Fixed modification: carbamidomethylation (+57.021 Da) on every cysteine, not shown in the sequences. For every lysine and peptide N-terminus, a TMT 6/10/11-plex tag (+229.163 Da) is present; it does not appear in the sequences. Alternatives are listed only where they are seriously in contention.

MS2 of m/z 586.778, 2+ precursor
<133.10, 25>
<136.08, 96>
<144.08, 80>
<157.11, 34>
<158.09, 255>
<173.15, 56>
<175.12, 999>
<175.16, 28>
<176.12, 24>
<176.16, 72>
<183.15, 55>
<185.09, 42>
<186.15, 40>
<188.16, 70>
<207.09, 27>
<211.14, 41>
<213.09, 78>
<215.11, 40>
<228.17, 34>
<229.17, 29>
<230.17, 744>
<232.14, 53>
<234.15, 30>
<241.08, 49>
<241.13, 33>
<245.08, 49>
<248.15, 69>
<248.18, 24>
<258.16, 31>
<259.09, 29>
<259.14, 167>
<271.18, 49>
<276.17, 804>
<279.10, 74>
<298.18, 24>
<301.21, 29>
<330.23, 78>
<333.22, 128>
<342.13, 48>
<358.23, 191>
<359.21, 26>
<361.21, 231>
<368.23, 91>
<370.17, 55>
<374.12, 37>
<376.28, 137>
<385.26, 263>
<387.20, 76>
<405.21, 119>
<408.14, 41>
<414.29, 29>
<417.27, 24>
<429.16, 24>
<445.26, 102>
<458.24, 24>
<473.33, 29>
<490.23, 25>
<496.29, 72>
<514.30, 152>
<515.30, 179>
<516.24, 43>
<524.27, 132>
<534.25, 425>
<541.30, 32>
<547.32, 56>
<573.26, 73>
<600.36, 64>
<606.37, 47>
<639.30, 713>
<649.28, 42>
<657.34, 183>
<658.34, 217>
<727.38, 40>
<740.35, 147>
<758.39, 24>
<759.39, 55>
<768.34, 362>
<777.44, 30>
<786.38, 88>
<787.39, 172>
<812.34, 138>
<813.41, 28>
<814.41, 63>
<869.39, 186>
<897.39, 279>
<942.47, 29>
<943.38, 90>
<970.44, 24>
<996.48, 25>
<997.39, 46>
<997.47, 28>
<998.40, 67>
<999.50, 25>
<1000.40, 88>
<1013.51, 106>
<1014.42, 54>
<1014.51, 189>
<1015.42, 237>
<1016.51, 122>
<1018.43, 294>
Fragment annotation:
y1 +R 175.12
y2 +T 276.17
y3 +E 405.21
y4 +E 534.25
y5 +D 649.28
y6 +Y 812.34
b1 +M 361.21
b2 +Y 524.27
b3 +D 639.30
b4 +E 768.34
b5 +E 897.39
y1-H2O 157.11
y1-NH3 158.09
y2-H2O 258.16
y2-NH3 259.14
y3-H2O 387.20
y4-H2O 516.24
a1 333.22
a4 740.35
a5 869.39
EE-H2O internal 241.08
DE internal 245.08
EE internal 259.09
YD internal 279.10
DEE internal 374.12
YDE internal 408.14
Y immonium 136.08
intact tag 230.17
Proposed sequence: MYDEETR
Probability: 99%
Other candidates: none
Modifications: only the fixed ones | Monoisotopic mass: 1171.5382 Da | Explained intensity: 55% | Neutral mass: 1171.541 Da
Probable co-eluting peptide: QSPDEPLR/2 at m/z 585.82, with y3 385.26, b2 445.26, y4 514.30, b4 657.34, b5 786.38, y7 813.41

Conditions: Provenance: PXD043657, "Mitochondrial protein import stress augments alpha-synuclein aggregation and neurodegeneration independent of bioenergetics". The analysed material came from Mus musculus. Sample details: material: spinal cord, Triton X-100 insoluble fraction; extract: 0.5% Triton X-100 insoluble fraction. Cleavage enzyme: trypsin. Spectra were acquired on Orbitrap Fusion Lumos.